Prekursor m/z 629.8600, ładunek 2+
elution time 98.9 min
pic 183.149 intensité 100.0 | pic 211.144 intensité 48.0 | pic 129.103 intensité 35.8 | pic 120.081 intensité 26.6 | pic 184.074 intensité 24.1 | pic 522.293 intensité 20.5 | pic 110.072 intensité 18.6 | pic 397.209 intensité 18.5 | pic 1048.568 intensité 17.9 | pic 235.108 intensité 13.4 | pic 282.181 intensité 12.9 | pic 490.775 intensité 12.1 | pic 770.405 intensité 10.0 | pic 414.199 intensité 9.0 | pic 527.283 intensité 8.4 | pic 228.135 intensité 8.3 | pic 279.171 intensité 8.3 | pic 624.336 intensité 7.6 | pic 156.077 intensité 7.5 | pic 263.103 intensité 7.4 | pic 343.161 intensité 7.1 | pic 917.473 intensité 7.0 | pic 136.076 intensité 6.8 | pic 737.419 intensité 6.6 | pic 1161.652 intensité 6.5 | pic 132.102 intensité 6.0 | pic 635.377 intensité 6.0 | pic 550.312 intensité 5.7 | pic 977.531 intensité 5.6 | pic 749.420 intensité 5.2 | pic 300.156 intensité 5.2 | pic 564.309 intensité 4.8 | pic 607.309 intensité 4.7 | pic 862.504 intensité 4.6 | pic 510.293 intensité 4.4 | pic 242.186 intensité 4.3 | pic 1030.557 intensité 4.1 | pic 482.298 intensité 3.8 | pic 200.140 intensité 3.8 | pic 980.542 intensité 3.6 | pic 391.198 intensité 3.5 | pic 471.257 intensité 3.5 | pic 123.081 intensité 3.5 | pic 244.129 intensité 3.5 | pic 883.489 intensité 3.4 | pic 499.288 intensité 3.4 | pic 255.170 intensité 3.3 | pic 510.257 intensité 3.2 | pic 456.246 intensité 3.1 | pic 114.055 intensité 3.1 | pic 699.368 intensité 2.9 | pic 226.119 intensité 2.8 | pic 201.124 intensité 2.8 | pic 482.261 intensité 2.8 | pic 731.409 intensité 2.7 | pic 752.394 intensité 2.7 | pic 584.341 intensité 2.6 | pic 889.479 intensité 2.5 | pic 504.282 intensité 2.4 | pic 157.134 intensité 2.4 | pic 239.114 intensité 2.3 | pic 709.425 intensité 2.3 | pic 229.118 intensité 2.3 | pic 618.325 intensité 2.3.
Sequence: PLADLNIKDFL
Confidence: confident
Mods: none
Monoisotopic mass: 1257.6969 Da
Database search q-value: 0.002
From protein: Clathrin coat assembly protein AP180 (Snap91, Q61548)
Residues: 891-901
Species: Mus musculus
Peaks accounted for:
| m/z | ion |
|---|---|
| 120.081 | imm F |
| 132.102 | y1+ |
| 183.149 | a2+ |
| 200.140 | int LN-CO |
| 201.124 | int DL-CO |
| 211.144 | b2+ |
| 228.135 | int LN |
| 229.118 | int DL |
| 235.108 | int DF-CO |
| 242.186 | int IK |
| 244.129 | int KD |
| 263.103 | int DF |
| 279.171 | y2+ |
| 282.181 | b3+ |
| 300.156 | int LAD |
| 343.161 | int DLN |
| 391.198 | int KDF |
| 397.209 | b4+ |
| 414.199 | int ADLN |
| 456.246 | int DLNI |
| 471.257 | int NIKD |
| 482.261 | b9-NH3++ |
| 482.298 | a5+ |
| 490.775 | b9++ |
| 504.282 | y4-H2O+ |
| 510.293 | b5+ |
| 522.293 | y4+ |
| 564.309 | b10++ |
| 607.309 | b6-NH3+ |
| 624.336 | b6+ |
| 635.377 | y5+ |
| 709.425 | a7+ |
| 731.409 | y6-H2O+ |
| 737.419 | b7+ |
| 749.420 | y6+ |
| 862.504 | y7+ |
| 977.531 | y8+ |
| 980.542 | b9+ |
| 1030.557 | y9-H2O+ |
| 1048.568 | y9+ |
| 1161.652 | y10+ |

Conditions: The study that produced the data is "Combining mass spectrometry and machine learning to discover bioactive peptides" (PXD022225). The sample material stems from Mus musculus. Conditions of this sample: material: brain; strain: C57BL/KS; genotype: Lepr db/+; health: lean control; time: age 15 weeks. Take into account that no protease digestion was applied to these peptides. Spectra were acquired by HCD fragmentation.